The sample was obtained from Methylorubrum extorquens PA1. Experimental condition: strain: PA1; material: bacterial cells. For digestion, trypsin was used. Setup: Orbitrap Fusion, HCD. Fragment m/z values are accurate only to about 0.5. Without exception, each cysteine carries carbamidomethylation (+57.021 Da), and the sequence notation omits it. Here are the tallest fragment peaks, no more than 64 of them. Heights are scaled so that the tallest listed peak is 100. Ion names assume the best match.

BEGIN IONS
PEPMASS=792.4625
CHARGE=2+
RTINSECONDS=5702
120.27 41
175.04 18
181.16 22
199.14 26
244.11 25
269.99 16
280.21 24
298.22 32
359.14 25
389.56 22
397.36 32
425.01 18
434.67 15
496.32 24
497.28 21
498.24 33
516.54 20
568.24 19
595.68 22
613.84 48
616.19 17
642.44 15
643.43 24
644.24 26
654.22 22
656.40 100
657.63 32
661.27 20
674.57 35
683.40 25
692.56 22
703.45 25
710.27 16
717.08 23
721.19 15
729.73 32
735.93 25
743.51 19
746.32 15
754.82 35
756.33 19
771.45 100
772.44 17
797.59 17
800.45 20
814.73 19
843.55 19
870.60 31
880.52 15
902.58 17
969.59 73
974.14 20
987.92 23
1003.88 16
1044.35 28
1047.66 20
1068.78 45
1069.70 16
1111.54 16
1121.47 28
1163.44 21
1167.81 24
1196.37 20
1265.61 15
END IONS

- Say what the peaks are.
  {"y1 +R": 175.04, "y3 +AL": 359.14, "y6 +PLS": 656.40, "y7 +D": 771.45, "y8 +V": 870.60, "y9 +V": 969.59, "y10 +V": 1068.78, "y11 +V": 1167.81, "y13^2 +PT": 683.40, "b5": 516.54, "b3-H2O": 298.22, "b5-H2O": 498.24, "y7 M+1": 772.44, "y10 M+1": 1069.70}

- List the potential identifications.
  - FAPTVVVVDPLSALR (0.99)